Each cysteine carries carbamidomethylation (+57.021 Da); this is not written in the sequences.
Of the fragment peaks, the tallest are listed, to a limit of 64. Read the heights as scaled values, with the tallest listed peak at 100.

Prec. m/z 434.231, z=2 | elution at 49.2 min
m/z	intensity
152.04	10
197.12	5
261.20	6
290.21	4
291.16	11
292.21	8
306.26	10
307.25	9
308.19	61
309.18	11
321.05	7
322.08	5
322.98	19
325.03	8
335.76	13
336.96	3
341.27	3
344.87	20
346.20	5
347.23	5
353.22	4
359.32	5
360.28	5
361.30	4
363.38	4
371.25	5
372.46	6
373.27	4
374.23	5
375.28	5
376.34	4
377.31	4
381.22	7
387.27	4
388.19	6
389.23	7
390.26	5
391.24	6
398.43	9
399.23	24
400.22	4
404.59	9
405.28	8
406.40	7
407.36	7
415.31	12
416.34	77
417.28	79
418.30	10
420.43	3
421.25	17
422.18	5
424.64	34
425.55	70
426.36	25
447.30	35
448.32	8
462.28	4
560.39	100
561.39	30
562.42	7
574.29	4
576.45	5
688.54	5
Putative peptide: EYKKGDK
Confidence in the match: 0.35
Next best: none
Interpreted peaks: 447.30 (y4), 421.25 (b3 +EYK), 425.55 (precursor-H2O++), 422.18 (b3 M+1), 448.32 (y4 M+1)

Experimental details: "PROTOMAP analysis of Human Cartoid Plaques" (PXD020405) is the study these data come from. Species: Homo sapiens. Sample details: material: carotid atherosclerotic plaque tissue; clinical group: carotid atherosclerosis; method: SDS-PAGE in-gel tryptic digest, label-free LC-MS/MS; fraction: gel band 10. Peptides were generated by digestion with trypsin. Spectra were acquired by CID fragmentation. Fragment masses are of low resolution, good to about 0.5 m/z.